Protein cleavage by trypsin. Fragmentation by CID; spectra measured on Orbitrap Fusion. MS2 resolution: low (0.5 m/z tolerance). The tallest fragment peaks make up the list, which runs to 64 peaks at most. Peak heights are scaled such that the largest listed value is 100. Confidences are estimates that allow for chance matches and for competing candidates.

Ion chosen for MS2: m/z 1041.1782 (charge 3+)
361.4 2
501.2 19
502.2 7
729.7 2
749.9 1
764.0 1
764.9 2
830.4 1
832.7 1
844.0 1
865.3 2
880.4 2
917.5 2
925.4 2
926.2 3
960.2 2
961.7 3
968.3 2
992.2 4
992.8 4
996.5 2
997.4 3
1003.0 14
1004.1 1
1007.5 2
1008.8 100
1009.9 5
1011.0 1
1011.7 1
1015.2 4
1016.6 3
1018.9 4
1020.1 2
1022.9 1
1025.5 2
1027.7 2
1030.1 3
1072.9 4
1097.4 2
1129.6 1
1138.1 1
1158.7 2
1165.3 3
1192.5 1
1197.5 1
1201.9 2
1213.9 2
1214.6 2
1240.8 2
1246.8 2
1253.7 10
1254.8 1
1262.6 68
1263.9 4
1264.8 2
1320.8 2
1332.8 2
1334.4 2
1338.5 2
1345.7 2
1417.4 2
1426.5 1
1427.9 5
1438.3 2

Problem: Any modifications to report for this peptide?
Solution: Affirmative: a TMT 6/10/11-plex tag on the N-terminus, phosphorylation on S3 and a TMT 6/10/11-plex tag on K25.

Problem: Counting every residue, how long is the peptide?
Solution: Number of residues: 25.

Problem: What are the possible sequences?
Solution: [TMT6plex]-MAS[Phospho]PPPSGPPSAAHTPFHQSPVEEK[TMT6plex] (confidence 95%)

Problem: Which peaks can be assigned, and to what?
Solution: 361.4 -> b1 | 501.2 -> b3-H3PO4 | 502.2 -> b3-H3PO4 isotope | 1008.8 -> prec-H3PO4(3+) | 1016.6 -> b8-H2O | 1030.1 -> b18-H2O(2+) | 1165.3 -> y20(2+) | 1262.6 -> y22(2+) | 1345.7 -> y23(2+)

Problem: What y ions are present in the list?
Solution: y20, y22 and y23.

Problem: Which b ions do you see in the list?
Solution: b1.

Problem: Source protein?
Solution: Microtubule-associated protein 1A (Map1a, Q9QYR6), residues 989 to 1013.